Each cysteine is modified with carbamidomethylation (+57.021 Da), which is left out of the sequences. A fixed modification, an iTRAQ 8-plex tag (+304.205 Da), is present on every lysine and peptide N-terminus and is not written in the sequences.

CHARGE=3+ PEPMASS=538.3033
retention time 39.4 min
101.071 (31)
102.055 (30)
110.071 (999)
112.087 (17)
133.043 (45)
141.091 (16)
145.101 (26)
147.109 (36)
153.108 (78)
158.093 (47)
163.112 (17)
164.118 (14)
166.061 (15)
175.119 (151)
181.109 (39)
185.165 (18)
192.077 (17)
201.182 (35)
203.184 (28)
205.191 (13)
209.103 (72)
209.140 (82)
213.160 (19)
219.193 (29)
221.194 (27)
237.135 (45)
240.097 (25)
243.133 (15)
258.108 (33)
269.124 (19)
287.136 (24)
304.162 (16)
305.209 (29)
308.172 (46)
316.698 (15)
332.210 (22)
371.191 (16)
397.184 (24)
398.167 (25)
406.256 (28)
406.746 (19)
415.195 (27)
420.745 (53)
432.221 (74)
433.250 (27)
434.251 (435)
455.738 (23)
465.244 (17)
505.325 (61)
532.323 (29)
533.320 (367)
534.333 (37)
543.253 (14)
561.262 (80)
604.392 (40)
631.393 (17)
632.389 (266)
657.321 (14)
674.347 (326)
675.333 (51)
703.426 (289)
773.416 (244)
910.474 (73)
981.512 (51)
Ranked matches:
1. EVVAHVLEQER: 99%
Mods: only the fixed ones; Theoretical neutral mass: 1611.8887 Da; Error: -0.4 ppm; Bonds covered: 10 of 10; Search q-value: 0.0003; Protein match: Protein PML (PML, A0A8C2P6G4); Organism: Capra hircus; Measured neutral mass: 1611.888 Da; Order not shown by the fragments: none
Matched peaks:
101.071 (31) Imm-Q
102.055 (30) Imm-E
110.071 (999) Imm-H
112.087 (17) Imm-R-NH3
133.043 (45) unassigned
141.091 (16) unassigned
145.101 (26) unassigned
147.109 (36) unassigned
153.108 (78) unassigned
158.093 (47) y1-NH3
163.112 (17) unassigned
164.118 (14) unassigned
166.061 (15) unassigned
175.119 (151) y1
181.109 (39) internal AH-CO
185.165 (18) internal VL-CO
192.077 (17) unassigned
201.182 (35) unassigned
203.184 (28) unassigned
205.191 (13) unassigned
209.103 (72) internal AH
209.140 (82) internal HV-CO
213.160 (19) internal VL
219.193 (29) unassigned
221.194 (27) unassigned
237.135 (45) internal HV
240.097 (25) internal EQ-H2O
243.133 (15) internal LE
258.108 (33) internal EQ
269.124 (19) unassigned
287.136 (24) y2-NH3
304.162 (16) y2
305.209 (29) unassigned
308.172 (46) internal VAH
316.698 (15) unassigned
332.210 (22) unassigned
371.191 (16) internal LEQ
397.184 (24) unassigned
398.167 (25) unassigned
406.256 (28) a1
406.746 (19) unassigned
415.195 (27) y3-NH3
420.745 (53) b5++
432.221 (74) y3
433.250 (27) unassigned
434.251 (435) b1
455.738 (23) y7++
465.244 (17) unassigned
505.325 (61) a2
532.323 (29) unassigned
533.320 (367) b2
534.333 (37) unassigned
543.253 (14) y4-H2O
561.262 (80) y4
604.392 (40) a3
631.393 (17) unassigned
632.389 (266) b3
657.321 (14) y5-NH3
674.347 (326) y5
675.333 (51) unassigned
703.426 (289) b4
773.416 (244) y6
910.474 (73) y7
981.512 (51) y8

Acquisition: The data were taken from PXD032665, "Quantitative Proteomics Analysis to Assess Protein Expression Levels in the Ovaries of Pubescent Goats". The sample material stems from Capra hircus. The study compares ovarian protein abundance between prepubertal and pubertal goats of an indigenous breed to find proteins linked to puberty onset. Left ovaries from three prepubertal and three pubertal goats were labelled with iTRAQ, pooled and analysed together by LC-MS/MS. The sample: strain: Anhui white goat; material: ovary; itraq mix: prepubertal and pubertal ovaries. Proteins were digested with trypsin. Run on Q Exactive HF.